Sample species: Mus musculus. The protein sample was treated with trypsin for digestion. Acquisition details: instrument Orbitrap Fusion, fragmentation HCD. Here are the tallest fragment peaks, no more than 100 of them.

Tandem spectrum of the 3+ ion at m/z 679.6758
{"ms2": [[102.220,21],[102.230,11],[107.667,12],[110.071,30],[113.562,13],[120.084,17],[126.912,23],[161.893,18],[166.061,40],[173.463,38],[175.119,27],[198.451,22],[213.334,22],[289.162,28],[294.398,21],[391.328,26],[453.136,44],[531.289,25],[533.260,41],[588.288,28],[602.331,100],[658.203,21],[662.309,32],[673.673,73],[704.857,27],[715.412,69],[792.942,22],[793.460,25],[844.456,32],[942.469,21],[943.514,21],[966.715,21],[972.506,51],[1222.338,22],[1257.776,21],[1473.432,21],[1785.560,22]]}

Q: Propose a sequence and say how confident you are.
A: (fo)-HGDDLRNTKQEIAEINR
Confidence: probable

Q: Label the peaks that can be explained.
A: y1 (175.119), y2 (289.162), y4 (531.289), y5 (602.331), y6 (715.412), y7 (844.456), y8 (972.506), y13^2 (792.942), b1 (166.061), b4 (453.136), b9^2 (533.260), b10-H2O^2 (588.288), p-H2O^3 (673.673), Imm-H (110.071)

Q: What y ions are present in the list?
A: y1, y2, y4, y5, y6, y7, y8 and y13.